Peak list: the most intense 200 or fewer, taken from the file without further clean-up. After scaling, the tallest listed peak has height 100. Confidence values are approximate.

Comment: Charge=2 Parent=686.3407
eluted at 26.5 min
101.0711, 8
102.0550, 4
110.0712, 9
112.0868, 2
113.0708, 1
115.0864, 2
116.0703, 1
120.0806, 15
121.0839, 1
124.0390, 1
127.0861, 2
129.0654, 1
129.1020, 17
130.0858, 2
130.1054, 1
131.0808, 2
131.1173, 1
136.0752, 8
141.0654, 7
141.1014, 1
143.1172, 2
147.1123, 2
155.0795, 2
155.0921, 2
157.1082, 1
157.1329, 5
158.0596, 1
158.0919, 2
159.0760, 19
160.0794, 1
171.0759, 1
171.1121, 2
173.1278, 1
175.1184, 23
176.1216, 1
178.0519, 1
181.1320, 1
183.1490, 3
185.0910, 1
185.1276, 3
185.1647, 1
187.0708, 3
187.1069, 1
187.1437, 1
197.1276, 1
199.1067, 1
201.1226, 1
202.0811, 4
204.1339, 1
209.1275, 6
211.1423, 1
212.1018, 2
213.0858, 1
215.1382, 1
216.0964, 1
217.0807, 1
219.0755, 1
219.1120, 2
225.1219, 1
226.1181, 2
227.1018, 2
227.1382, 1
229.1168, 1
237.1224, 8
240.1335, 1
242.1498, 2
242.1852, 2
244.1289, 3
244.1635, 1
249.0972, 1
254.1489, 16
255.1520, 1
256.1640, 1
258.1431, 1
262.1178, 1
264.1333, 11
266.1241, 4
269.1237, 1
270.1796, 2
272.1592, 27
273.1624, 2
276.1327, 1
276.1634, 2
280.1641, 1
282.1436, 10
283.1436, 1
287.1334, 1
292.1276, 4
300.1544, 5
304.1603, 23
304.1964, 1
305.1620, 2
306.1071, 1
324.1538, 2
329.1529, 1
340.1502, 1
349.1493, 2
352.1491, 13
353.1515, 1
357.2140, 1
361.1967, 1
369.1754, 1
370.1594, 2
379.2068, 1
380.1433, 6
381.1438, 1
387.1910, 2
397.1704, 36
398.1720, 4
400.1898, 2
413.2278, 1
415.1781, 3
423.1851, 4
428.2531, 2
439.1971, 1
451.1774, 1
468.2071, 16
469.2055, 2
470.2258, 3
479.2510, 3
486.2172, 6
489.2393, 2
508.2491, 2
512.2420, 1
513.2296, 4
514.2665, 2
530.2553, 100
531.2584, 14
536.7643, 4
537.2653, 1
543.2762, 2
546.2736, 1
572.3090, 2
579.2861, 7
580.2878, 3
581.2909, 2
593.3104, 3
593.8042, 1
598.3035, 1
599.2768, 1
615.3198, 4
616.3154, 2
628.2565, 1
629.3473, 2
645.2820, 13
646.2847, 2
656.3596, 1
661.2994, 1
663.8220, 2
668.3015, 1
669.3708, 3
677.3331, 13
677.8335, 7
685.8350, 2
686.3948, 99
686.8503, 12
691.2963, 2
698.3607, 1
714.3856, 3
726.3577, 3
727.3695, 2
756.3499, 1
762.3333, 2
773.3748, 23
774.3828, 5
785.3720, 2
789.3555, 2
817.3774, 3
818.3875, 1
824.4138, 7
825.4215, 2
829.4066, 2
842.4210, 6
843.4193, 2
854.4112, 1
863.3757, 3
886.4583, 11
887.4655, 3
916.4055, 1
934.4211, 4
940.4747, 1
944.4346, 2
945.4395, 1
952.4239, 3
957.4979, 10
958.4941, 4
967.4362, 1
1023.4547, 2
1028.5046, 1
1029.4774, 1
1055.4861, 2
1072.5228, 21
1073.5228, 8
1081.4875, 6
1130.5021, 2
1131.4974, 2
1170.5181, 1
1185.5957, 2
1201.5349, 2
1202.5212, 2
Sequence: E(cam)LDAIKDPEER (confidence 70%) / (cam)-ELDAIKDPEER (confidence 20%)
Taxon: Phaeodactylum tricornutum
Neutral mass: 1370.667 Da
Peak labels for the leading candidate: imm(E) at 102.0550; imm(R-17) at 112.0868; y1-18 at 157.1082; internal AI-28 at 157.1329; y1-17 at 158.0919; a1 at 159.0760; a1 13C at 160.0794; y1 at 175.1184; y1 13C at 176.1216; internal DP-28 at 185.0910; internal AI at 185.1276; internal DA at 187.0708; internal PE-28 at 199.1067; internal LD-28 at 201.1226; internal DP at 213.0858; internal PE at 227.1018; internal LD at 229.1168; internal IK at 242.1852; internal KD at 244.1289; a2 at 272.1592; a2 13C at 273.1624; b2-18 at 282.1436; y2-17 at 287.1334; b2 at 300.1544; y2 at 304.1603; y2 13C at 305.1620; internal IKD at 357.2140; y6^2 at 387.1910; b3-18 at 397.1704; b3-18 13C at 398.1720; b3 at 415.1781; b4-18 at 468.2071; internal KDPE at 470.2258; y8^2 at 479.2510; b4 at 486.2172; y4-18 at 512.2420; y4-17 at 513.2296; y4 at 530.2553; y4 13C at 531.2584; y9^2 at 536.7643; y9^2 13C at 537.2653; y10^2 at 593.3104; b10^2 at 599.2768; y5-17 at 628.2565; y5 at 645.2820; y5 13C at 646.2847; p-18^2 at 677.3331; p-18^2 13C at 677.8335; y6-17 at 756.3499; y6 at 773.3748; y6 13C at 774.3828; b7-18 at 824.4138; b7-18 13C at 825.4215; b7 at 842.4210; b7 13C at 843.4193; y7 at 886.4583; y7 13C at 887.4655; y8-17 at 940.4747; y8 at 957.4979; y8 13C at 958.4941; y9-17 at 1055.4861; y9 at 1072.5228; y9 13C at 1073.5228; y10 at 1185.5957

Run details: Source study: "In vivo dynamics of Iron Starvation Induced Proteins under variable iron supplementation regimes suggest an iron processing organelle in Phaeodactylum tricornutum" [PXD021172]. Species of origin: Phaeodactylum tricornutum. Sample details: material: cells. The enzyme used for digestion was trypsin. The data come from Q Exactive Plus.